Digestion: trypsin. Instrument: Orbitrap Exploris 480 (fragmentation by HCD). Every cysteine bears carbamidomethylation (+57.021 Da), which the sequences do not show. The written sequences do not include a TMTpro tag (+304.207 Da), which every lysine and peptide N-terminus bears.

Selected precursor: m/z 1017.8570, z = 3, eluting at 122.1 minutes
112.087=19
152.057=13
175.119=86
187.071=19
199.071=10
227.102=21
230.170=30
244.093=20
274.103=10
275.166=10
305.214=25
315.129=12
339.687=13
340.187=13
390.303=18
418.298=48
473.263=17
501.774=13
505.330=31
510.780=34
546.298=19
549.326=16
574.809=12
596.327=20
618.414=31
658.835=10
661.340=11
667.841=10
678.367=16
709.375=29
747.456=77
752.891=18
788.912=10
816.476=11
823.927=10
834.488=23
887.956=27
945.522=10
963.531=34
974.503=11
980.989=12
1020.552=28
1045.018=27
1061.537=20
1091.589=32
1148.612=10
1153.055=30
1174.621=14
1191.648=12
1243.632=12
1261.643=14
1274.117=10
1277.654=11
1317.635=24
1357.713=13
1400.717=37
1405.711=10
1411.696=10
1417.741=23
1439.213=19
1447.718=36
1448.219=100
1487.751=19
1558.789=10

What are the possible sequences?
LSLESEGAGEGAAASPELSALEEAFRR
Posterior probability: 0.99

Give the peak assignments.
175.119: y1; 549.326: y4; 275.166: y4 2+; 678.367: y5; 339.687: y5 2+; 1191.648: y10; 596.327: y10 2+; 1417.741: y12; 709.375: y12 2+; 752.891: y13 2+; 823.927: y15 2+; 887.956: y17 2+; 980.989: y19 2+; 1045.018: y21 2+; 1153.055: y23 2+; 1274.117: y25 2+; 1317.635: y26 2+; 418.298: b1; 505.330: b2; 618.414: b3; 747.456: b4; 834.488: b5; 963.531: b6; 1020.552: b7; 1091.589: b8; 1148.612: b9; 1277.654: b10; 1405.711: b12; 1439.213: b26 2+; 661.340: y5-NH3; 974.503: y8-NH3; 1061.537: y9-NH3; 1174.621: y10-NH3; 1400.717: y12-NH3; 1487.751: y13-NH3; 1558.789: y14-NH3; 816.476: b5-H2O; 945.522: b6-H2O; 390.303: a1; 187.071: EG internal; 227.102: PE internal; 244.093: GEG internal; 274.103: SEG internal; 315.129: EGAG internal; 340.187: PEL internal; 112.087: R-NH3 immonium; 305.214: tag ion